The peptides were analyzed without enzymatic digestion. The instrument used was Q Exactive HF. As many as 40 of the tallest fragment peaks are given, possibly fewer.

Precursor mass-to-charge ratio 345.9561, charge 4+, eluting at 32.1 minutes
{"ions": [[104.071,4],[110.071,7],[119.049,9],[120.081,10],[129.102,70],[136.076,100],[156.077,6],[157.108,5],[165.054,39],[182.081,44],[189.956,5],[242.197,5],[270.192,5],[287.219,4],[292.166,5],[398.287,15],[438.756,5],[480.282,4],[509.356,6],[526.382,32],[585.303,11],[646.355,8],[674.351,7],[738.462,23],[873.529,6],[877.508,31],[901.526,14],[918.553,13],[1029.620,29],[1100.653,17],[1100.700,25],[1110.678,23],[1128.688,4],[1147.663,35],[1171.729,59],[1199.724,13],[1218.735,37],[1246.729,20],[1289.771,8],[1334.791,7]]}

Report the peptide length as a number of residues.
It has 11 residues.

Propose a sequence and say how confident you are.
RIKKPDYKVAY [firm, 99%]

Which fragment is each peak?
136.076: imm Y
182.081: y1+
242.197: a2+
270.192: b2+
292.166: internal YK
398.287: b3+
480.282: y4+
509.356: b4-NH3+
526.382: b4+
674.351: internal PDYKVA
738.462: b6+
873.529: a7+
901.526: b7+
1029.620: b8+
1100.700: a9+
1110.678: b9-H2O+
1128.688: b9+
1171.729: a10+
1199.724: b10+

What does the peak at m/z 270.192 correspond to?
The annotation at m/z 270.192 is b2+, which stands for the first 2 residues (RI), charge 1+.